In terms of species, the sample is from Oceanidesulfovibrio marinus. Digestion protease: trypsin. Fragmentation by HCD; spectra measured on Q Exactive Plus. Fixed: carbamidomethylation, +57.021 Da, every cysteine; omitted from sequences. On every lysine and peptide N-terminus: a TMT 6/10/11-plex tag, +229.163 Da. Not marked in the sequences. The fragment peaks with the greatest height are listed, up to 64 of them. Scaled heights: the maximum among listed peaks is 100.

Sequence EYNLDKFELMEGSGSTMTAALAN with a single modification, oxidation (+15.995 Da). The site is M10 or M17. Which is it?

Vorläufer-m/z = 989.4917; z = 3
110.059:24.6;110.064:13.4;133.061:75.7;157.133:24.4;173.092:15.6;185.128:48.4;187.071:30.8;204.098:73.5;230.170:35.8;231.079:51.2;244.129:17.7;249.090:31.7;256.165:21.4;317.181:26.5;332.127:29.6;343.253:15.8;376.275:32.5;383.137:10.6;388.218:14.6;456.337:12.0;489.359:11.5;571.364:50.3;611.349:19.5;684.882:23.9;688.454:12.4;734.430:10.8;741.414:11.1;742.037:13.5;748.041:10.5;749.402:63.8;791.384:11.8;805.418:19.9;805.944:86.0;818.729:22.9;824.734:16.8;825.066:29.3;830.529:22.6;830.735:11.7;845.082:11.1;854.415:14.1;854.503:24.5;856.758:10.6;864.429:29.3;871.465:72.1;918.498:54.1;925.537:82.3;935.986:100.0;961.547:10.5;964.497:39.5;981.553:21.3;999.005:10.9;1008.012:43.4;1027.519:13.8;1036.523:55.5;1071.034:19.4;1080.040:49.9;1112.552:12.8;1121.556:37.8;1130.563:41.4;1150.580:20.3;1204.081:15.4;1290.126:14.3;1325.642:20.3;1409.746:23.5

The evidence from b10^2+ at 871.465, b11^2+ at 935.986 and b14^2+ at 1036.523 fits M17 and not M10. The modification lies on M17, hence EYNLDKFELMEGSGSTM(ox)TAALAN.

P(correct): 0.99
Fragment ions: {"b11^2+": 935.986, "b9^2+": 805.944, "y1": 133.061, "y2": 204.098, "b10^2+": 871.465, "b4": 749.402, "b14^2+": 1036.523, "int. TM(ox)-18": 231.079, "b15^2+": 1080.040, "int. AL": 185.128, "b13^2+": 1008.012, "b16^2+": 1130.563, "b12^2+": 964.497, "b16-18^2+": 1121.556, "cleaved tag": 230.170, "int. TM(ox)": 249.090, "y2-17": 187.071, "b5": 864.429, "y3": 317.181, "int. AL-28": 157.133, "b7^2+": 684.882, "int. AAL": 256.165, "b20^2+": 1325.642, "b6^2+": 611.349, "b15-18^2+": 1071.034, "int. TAA": 244.129, "int. TA": 173.092, "b17^2+": 1204.081, "y4": 388.218, "b19^2+": 1290.126, "b14-18^2+": 1027.519, "b13-18^2+": 999.005}